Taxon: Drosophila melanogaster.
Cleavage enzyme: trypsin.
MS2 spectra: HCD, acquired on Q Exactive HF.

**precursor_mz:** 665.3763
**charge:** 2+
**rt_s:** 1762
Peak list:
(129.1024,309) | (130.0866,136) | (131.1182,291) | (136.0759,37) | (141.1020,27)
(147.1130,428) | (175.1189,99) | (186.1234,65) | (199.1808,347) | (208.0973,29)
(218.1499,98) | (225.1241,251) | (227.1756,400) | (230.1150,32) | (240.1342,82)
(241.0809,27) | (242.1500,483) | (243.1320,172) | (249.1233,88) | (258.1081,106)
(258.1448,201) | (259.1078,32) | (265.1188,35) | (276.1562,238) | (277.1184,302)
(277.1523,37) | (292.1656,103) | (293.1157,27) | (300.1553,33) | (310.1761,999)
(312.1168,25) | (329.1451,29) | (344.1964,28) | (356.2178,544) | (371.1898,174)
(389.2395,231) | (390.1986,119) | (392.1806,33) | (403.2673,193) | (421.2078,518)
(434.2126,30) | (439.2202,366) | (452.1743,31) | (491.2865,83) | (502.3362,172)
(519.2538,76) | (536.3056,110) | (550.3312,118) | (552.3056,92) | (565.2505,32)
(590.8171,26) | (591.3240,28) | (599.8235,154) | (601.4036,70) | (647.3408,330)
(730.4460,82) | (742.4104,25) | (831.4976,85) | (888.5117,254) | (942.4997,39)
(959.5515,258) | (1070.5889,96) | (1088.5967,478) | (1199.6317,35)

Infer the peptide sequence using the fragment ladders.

With m/z 665.3763 and charge 2+, the precursor has a neutral mass of 1328.738 Da.

From the C-terminus, the y series, with water plus one proton (19.018) as its origin:
y1 147.1130: +128.0952 = K
y2 218.1499: +71.0369 = A
y3 403.2673: +185.1174 = K(+57.02)
y4 502.3362: +99.0689 = V
y5 601.4036: +99.0674 = V
y6 730.4460: +129.0424 = E
y7 831.4976: +101.0516 = T
y8 888.5117: +57.0141 = G
y9 959.5515: +71.0398 = A
y10 1088.5967: +129.0452 = E
From: last y ion; to: whole peptide (MH+); difference: 241.15 = a gap that may be L/I + Q (this step gives no order)

b series from the N-terminal end, starting value H+ (1.007):
b2 242.1500: +241.1427 = a gap that may be L/I + Q (this step gives no order)
b3 371.1898: +129.0398 = E

Sequence with mass gaps: [241.1427 Da]EAGTEVVK[Carbamidomethyl]AK.

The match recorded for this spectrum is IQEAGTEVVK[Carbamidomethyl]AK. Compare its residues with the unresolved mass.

The gap of 241.1427 is IQ, calculated 241.143.
Calculated mass 1328.730 Da; observed 1328.738 Da.

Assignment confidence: fairly confident, 90%
Assignments: 129.1024 is y1-H2O, 130.0866 is y1-NH3, 147.1130 is y1, 218.1499 is y2, 225.1241 is b2-NH3, 230.1150 is int AGT, 242.1500 is b2, 258.1081 is int EAG, 329.1451 is int QEA, 371.1898 is b3, 403.2673 is y3, 502.3362 is y4, 599.8235 is y11-H2O++, 601.4036 is y5, 730.4460 is y6, 831.4976 is y7, 888.5117 is y8, 959.5515 is y9, 1070.5889 is y10-H2O, 1088.5967 is y10, 1199.6317 is y11-NH3